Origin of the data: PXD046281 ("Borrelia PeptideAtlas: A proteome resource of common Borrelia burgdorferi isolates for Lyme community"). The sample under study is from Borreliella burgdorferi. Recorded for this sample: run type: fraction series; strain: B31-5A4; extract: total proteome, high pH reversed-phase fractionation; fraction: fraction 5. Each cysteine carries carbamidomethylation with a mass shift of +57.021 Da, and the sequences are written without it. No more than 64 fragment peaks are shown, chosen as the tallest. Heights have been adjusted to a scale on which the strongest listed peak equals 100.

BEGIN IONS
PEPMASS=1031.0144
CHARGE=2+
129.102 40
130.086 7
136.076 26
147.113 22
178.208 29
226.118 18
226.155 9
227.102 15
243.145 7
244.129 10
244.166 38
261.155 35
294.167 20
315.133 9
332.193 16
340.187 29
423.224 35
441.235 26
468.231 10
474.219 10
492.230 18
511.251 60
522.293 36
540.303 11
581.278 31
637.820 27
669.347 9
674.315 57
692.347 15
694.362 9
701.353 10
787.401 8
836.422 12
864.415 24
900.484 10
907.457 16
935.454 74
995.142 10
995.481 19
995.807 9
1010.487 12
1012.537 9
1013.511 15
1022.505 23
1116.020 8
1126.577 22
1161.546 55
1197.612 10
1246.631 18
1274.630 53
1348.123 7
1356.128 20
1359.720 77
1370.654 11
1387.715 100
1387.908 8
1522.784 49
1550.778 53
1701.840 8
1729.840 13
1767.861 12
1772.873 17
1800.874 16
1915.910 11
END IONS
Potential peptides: none found
Precursor neutral mass: 2060.014 Da